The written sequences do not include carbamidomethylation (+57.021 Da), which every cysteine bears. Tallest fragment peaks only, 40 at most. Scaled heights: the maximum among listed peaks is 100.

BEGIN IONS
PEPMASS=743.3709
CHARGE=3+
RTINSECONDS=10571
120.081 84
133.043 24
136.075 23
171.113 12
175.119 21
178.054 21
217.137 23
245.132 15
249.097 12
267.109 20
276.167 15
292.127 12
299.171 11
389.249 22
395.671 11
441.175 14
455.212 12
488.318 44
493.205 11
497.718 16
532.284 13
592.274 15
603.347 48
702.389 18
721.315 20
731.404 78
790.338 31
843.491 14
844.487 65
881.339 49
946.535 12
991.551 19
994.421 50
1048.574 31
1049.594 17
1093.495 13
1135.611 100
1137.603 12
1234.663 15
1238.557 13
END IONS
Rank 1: EHPEVECLVSGFLQDVLTR (confidence 99%)
Chemical formula: C97H154N26O32S; Explained intensity: 77%; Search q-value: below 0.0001; Protein match: RIIa domain-containing protein 1 (DPMN_106404, A0A9D4K4X6); Neutral mass: 2227.091 Da; Order not shown by the fragments: E1-H2, P3-E4
Ion assignments: 120.08 is imm. F; 133.04 is imm. C(cam); 175.12 is y1; 249.10 is b2-H2O; 267.11 is b2; 276.17 is y2; 292.13 is internal SGF; 389.25 is y3; 441.18 is b7++; 455.21 is internal PEVE; 488.32 is y4; 493.21 is b4; 497.72 is b8++; 592.27 is b5; 603.35 is y5; 721.32 is b6; 731.40 is y6; 844.49 is y7; 881.34 is b7; 991.55 is y8; 994.42 is b8; 1048.57 is y9; 1093.50 is b9; 1135.61 is y10; 1234.66 is y11

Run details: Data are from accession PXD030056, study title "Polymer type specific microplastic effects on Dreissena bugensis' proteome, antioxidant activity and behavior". Taxonomy: Dreissena rostriformis bugensis. Sample conditions: material: digestive gland. The peptides result from digestion with trypsin. MS used: Q Exactive HF-X.